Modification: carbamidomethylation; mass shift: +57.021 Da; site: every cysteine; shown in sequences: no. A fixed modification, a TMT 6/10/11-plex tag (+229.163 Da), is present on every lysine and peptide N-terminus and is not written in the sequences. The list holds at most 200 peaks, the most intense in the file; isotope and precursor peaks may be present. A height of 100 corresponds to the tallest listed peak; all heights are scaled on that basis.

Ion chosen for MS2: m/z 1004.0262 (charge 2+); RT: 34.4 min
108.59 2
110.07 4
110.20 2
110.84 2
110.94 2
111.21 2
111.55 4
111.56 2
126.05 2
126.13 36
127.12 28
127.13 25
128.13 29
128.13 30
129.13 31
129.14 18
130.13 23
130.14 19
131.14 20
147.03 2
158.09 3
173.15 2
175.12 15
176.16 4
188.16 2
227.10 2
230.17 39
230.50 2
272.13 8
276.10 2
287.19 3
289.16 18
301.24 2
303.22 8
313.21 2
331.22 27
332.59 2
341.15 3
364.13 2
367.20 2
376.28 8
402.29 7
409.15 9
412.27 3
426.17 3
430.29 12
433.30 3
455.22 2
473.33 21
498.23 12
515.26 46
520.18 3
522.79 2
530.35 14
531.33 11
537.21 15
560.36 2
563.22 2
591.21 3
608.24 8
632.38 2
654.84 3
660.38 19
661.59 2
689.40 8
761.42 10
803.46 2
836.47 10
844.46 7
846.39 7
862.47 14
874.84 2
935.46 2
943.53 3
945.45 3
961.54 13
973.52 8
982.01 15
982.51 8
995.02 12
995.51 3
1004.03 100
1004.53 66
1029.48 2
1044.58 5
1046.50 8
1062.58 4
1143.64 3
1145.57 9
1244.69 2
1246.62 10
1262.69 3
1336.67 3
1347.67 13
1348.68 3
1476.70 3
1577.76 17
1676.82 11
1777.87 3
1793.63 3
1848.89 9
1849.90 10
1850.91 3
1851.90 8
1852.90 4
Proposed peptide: TVTETTVTVTTEPENR
Conf.: high, 99%
Runners-up: none
Modified residues: only the fixed ones | Error: +0.4 ppm | Intensity explained: 77% | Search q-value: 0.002 | From protein: E3 ubiquitin-protein ligase PPP1R11 (Ppp1r11, Q6MFY6) | Residues: 12-27 | Taxon: Rattus norvegicus | Precursor neutral mass: 2006.038 Da | Cleavage: one end was not made by the enzyme
Peak annotations: 175.12 -> y_1, 289.16 -> y_2, 515.26 -> y_4, 846.39 -> y_7, 945.45 -> y_8, 1046.50 -> y_9, 1145.57 -> y_10, 1246.62 -> y_11, 1347.67 -> y_12, 1476.70 -> y_13, 1577.76 -> y_14, 1676.82 -> y_15, 331.22 -> b_1, 430.29 -> b_2, 531.33 -> b_3, 660.38 -> b_4, 761.42 -> b_5, 862.47 -> b_6, 961.54 -> b_7, 1062.58 -> b_8, 1262.69 -> b_10, 158.09 -> y_1-17, 272.13 -> y_2-17, 498.23 -> y_4-17, 1029.48 -> y_9-17, 412.27 -> b_2-18, 844.46 -> b_6-18, 943.53 -> b_7-18, 1044.58 -> b_8-18, 1143.64 -> b_9-18, 1244.69 -> b_10-18, 303.22 -> a_1, 402.29 -> a_2, 632.38 -> a_4, 995.02 -> precursor-18^2, 1004.03 -> precursor^2, 227.10 -> internal-EP, 341.15 -> internal-PEN, 230.17 -> cleaved tag, 126.13 -> reporter, 127.12 -> reporter, 127.13 -> reporter, 128.13 -> reporter, 128.13 -> reporter, 129.13 -> reporter, 129.14 -> reporter, 130.13 -> reporter, 130.14 -> reporter, 131.14 -> reporter, 995.51 -> precursor-18^2 isotope, 1004.53 -> precursor^2 isotope, 1348.68 -> y_12 isotope

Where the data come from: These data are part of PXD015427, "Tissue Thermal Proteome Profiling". Source organism: Rattus norvegicus. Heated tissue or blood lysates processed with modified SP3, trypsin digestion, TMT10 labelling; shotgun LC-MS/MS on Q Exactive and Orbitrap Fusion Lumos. Digestion was done with trypsin. Frag. method: HCD.